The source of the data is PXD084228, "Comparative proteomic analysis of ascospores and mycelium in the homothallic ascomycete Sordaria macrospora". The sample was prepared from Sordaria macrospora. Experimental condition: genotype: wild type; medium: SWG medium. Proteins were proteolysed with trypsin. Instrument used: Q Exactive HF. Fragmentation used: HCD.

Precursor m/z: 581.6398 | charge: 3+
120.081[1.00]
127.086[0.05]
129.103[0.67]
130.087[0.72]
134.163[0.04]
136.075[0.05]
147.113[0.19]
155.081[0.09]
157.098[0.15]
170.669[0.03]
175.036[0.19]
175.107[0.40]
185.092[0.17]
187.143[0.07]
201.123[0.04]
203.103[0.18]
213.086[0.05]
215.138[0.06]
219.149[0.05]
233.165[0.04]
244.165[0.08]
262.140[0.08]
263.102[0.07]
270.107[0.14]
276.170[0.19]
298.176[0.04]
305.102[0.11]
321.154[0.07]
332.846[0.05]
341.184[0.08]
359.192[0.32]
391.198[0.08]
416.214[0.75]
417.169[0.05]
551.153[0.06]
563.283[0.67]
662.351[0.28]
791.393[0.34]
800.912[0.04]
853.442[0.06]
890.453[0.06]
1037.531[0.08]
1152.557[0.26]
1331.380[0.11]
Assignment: TTIFKDFVEVFGPDK
P(correct): 99%
Close rivals: none
Modifications: none
Precursor error: +2.8 ppm
Matched intensity: 85%
Cleavages seen: 11 of 14
From protein: Alpha-1,4 glucan phosphorylase (SMACR_09126, A0A8S8ZGG3)
Precursor neutral mass: 1741.898 Da
Order not fixed by the main ion series: I3-K5
Labelled peaks:
mz,ion
120.081,immonium F
127.086,GP-CO internal
129.103,y1-H2O
130.087,y1-NH3
147.113,y1
155.081,GP internal
175.107,a2
185.092,b2-H2O
187.143,TI-CO internal
203.103,b2
213.086,PD internal
215.138,TI internal
262.140,y2
263.102,DF internal
270.107,GPD internal
276.170,FK internal
298.176,b3-H2O
341.184,y3-H2O
359.192,y3
391.198,FKD internal
416.214,y4
563.283,y5
662.351,y6
791.393,y7
853.442,b7
1037.531,y9
1152.557,y10